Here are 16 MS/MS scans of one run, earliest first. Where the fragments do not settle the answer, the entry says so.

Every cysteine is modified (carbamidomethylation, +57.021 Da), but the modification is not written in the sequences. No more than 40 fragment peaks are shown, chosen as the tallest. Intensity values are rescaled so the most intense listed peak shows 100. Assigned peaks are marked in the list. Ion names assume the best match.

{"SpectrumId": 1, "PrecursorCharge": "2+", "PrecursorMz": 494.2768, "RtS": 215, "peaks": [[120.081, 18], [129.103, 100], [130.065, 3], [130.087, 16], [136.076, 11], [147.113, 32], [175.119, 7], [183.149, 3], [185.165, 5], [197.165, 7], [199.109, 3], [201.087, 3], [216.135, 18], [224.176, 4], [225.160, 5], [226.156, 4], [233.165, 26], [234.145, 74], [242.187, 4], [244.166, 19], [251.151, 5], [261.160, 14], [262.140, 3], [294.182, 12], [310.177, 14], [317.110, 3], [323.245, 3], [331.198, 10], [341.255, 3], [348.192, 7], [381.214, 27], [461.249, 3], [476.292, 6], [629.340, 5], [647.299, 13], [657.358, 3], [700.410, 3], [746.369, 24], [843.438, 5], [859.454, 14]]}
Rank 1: unknown

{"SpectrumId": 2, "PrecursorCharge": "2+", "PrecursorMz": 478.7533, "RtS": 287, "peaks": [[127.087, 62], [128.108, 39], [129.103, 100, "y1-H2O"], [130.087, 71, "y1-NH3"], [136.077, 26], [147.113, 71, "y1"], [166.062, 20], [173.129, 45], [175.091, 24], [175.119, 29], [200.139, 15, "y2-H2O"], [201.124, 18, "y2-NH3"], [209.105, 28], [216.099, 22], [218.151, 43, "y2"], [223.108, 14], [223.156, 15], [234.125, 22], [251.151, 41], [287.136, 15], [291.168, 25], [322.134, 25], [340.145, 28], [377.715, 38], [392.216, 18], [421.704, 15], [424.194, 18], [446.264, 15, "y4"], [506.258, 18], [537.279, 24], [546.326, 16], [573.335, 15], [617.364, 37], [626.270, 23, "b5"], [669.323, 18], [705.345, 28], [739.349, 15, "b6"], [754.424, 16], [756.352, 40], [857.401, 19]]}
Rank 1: MHNKDIAK (0.70) / something unlisted (0.30)

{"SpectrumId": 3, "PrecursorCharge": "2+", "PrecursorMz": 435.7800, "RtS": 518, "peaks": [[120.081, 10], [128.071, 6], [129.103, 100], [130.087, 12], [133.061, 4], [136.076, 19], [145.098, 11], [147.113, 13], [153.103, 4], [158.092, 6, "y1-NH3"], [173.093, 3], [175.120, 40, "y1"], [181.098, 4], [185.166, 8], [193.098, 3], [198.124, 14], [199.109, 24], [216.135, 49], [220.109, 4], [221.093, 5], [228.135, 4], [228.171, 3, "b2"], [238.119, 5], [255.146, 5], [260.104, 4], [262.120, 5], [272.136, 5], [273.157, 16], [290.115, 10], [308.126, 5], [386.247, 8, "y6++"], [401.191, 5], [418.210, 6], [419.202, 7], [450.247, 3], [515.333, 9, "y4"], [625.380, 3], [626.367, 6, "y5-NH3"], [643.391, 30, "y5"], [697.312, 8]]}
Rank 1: VKQNILR (0.80) / something unlisted (0.20)

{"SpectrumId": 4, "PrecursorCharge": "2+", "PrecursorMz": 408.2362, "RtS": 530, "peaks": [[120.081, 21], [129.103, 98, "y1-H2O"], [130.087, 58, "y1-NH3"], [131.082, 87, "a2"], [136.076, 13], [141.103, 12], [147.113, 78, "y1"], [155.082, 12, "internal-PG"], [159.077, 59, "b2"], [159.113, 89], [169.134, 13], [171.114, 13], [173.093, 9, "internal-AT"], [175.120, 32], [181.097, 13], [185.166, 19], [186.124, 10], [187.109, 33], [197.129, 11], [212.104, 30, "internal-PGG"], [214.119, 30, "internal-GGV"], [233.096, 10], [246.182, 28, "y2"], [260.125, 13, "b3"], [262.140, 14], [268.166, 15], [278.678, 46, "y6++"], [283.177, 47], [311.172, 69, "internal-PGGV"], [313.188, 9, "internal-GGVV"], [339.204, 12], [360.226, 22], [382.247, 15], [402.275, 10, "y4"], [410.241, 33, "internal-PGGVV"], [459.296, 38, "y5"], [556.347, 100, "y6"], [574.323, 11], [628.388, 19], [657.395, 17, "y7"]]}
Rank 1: SATPGGVVK (0.90)
Order not fixed by the main ion series: S1-A2, G6-V7

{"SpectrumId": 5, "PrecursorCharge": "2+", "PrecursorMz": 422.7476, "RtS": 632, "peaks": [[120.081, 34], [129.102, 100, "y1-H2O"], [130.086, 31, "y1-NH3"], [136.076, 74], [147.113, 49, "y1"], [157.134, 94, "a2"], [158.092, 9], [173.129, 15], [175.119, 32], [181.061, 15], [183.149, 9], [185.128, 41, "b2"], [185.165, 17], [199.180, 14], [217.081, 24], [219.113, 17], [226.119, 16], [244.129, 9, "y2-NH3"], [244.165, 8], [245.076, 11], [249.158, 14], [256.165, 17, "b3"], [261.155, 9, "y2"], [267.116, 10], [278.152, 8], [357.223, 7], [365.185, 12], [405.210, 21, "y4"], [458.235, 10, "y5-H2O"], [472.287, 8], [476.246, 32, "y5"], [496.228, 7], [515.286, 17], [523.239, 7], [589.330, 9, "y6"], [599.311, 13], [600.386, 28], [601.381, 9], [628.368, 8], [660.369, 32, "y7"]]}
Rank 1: AIAIAGSNK (0.95)
Order not fixed by the main ion series: A1-I2, G6-S7

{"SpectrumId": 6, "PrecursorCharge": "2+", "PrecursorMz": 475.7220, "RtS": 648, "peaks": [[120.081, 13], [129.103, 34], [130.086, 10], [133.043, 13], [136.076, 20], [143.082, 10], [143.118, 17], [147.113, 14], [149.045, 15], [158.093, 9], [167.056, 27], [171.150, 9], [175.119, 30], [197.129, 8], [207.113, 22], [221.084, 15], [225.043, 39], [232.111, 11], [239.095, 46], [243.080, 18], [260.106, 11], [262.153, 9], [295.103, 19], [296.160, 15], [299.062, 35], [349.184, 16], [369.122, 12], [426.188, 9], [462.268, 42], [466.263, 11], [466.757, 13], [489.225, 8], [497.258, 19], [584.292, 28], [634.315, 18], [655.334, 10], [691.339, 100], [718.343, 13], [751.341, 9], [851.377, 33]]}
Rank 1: no reliable match

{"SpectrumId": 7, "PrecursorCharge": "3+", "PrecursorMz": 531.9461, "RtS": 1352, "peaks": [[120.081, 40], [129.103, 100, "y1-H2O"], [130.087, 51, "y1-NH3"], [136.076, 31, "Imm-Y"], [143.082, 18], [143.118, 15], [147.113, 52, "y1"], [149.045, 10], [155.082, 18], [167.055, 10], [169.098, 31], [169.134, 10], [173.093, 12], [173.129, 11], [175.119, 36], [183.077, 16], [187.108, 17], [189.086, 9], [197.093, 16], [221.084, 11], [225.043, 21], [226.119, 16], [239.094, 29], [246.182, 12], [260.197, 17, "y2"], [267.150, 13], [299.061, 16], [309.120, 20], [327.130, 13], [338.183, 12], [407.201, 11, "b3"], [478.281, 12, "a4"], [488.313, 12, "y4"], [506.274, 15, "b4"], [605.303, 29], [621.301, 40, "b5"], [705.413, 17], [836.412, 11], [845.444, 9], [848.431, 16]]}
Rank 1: RYSVDNENKEVLK (0.95)
Order not fixed by the main ion series: R1-S3, N6-K9, E10-V11

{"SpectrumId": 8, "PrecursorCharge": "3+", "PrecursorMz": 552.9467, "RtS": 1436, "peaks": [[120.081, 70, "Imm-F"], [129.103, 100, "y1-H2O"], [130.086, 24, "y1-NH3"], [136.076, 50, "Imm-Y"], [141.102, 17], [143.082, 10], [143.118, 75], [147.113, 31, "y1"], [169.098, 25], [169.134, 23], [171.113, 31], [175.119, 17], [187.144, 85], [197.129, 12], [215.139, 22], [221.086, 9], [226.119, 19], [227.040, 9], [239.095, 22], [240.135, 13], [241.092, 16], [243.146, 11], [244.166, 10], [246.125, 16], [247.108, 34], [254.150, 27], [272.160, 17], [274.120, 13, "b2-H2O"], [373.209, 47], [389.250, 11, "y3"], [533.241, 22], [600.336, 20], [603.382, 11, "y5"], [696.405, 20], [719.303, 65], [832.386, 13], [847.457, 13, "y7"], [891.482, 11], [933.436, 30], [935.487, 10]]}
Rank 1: QYFNEKDETINKK (0.90)
Order not fixed by the main ion series: Q1-K6, D7-E8, T9-I10, N11-K12

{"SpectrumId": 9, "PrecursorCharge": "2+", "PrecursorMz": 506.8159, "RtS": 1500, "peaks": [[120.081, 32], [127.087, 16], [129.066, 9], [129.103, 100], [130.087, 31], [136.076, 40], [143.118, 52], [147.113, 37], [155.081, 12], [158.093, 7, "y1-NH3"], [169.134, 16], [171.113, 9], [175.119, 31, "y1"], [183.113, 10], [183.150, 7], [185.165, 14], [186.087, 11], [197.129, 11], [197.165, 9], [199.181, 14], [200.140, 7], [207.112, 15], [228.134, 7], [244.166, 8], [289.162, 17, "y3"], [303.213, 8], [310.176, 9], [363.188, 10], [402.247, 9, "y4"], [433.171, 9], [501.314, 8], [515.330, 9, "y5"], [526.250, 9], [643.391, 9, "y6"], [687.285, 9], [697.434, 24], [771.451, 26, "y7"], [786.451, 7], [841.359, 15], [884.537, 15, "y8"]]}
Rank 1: KIQQLLGGR (0.99)
Order not fixed by the main ion series: none

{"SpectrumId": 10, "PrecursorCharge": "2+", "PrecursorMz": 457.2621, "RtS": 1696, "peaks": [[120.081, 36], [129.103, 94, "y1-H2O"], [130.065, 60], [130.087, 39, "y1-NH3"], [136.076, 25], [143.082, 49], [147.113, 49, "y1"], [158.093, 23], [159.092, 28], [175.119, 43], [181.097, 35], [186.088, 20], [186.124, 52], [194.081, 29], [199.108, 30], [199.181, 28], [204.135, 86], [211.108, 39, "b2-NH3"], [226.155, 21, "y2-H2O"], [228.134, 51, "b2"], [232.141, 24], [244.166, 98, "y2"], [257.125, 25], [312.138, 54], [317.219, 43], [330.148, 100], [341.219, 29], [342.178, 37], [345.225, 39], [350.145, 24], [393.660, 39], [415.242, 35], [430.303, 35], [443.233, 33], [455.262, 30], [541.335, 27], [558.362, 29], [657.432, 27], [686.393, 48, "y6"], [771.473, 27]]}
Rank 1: VQPTMIPK (0.65) / something unlisted (0.35)
Likely also present: AANVQLIGK [z=2] - b2 = 143.082 | y2 = 204.135 | b3 = 257.125 | y3 = 317.219 | y4 = 430.303 | y5 = 558.362 | y6 = 657.432 | y7 = 771.473

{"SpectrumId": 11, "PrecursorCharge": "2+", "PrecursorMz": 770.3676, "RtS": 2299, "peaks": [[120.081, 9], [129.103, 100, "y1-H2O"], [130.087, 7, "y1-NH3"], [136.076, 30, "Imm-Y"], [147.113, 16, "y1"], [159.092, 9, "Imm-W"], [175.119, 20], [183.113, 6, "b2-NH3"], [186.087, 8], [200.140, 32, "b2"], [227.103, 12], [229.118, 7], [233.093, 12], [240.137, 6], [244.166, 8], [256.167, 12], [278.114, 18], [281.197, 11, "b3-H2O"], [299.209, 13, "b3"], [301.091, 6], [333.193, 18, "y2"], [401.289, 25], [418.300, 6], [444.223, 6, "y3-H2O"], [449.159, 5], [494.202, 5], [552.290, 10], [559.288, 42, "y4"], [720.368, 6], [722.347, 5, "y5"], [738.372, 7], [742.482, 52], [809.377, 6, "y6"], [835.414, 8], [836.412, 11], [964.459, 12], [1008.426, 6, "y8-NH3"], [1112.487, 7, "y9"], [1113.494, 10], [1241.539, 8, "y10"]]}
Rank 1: AKVESESSYPEWK (0.99)
Order not fixed by the main ion series: A1-K2, S5-S7, P10-E11

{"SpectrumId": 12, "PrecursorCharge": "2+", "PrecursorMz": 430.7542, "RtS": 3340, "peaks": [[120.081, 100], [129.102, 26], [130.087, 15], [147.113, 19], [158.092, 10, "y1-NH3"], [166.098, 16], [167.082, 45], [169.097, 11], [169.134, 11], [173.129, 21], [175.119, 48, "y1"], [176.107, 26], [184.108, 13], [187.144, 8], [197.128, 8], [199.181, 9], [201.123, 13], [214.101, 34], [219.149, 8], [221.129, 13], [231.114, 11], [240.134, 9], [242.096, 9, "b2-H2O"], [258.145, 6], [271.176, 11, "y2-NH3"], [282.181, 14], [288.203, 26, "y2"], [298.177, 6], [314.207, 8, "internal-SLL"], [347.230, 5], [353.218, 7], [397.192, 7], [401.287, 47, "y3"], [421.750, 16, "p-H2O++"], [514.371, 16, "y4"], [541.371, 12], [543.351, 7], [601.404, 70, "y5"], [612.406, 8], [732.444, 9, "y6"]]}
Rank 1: QMSLLLR (0.98)
Order not fixed by the main ion series: none

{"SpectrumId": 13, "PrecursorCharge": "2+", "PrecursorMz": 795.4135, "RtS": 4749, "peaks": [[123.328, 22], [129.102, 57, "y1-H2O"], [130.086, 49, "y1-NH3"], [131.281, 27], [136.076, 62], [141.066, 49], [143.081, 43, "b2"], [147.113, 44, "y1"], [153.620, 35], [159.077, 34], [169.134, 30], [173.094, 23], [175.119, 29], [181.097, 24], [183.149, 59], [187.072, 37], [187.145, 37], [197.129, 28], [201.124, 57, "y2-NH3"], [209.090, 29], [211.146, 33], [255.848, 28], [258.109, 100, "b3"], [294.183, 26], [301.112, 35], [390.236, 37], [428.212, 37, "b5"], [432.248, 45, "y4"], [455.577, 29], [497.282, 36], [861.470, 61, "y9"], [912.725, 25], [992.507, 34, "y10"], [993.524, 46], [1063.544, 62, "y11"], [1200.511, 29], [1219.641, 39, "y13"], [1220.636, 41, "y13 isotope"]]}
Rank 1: AADIGVAMGITGTDVAK (0.99)
Order not fixed by the main ion series: G9-T13, D14-A16

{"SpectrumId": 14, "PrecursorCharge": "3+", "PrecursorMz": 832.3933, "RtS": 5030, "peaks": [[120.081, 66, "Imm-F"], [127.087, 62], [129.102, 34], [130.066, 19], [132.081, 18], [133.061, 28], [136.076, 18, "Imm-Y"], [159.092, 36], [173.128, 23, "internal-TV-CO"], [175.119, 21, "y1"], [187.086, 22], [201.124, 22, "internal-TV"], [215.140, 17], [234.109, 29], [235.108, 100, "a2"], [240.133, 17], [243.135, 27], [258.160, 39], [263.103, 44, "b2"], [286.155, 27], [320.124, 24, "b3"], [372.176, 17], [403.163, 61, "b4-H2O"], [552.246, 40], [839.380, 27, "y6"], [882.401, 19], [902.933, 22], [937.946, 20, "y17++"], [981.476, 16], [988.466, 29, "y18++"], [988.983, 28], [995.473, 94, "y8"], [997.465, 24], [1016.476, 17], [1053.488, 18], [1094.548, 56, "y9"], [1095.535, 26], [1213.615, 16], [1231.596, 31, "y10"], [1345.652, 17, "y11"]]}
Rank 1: DFGTVTAGSSNINHVGVCYNNLR (0.90)
Order not fixed by the main ion series: D1-F2, T4-V5, A7-I12, G16-V17, C18-L22

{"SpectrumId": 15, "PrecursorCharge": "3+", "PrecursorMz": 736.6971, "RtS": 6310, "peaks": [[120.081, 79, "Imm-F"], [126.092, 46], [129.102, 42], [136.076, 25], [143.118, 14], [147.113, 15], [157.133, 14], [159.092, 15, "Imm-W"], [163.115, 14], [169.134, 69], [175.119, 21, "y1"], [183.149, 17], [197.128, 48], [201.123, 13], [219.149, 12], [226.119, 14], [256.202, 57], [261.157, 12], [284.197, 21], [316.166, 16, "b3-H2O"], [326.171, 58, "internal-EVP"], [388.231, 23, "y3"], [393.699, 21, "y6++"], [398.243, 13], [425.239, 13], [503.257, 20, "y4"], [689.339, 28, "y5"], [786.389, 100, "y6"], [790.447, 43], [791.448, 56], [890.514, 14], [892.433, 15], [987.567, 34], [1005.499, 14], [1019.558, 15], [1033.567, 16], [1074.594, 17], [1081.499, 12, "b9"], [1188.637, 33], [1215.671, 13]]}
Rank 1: VSFFNKNEDLEVPWDNVR (0.90)
Order not fixed by the main ion series: V1-D9, L10-V12, N16-V17

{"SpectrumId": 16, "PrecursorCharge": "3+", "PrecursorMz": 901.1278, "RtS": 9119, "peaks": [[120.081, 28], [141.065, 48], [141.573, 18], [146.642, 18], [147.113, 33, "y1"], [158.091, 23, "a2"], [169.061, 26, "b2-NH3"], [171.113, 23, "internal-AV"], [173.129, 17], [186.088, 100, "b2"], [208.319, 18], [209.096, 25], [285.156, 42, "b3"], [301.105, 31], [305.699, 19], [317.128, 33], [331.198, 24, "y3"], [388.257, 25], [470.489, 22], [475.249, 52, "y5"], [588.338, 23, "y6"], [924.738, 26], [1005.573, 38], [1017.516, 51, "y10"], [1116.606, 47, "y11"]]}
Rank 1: NAVEAGVNVSLETGMLVNSEVISGPSK (0.90)
Order not fixed by the main ion series: N1-A2, E4-L16, N18-V21, S23-G24, P25-S26

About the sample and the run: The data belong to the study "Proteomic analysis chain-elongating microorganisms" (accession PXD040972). Sample conditions: organism: Clostridium kluyveri-dominated enrichment culture; material: cell pellet; medium: mineral medium. Cleavage enzyme: trypsin. The instrument in this experiment was Q Exactive; ions were fragmented by HCD.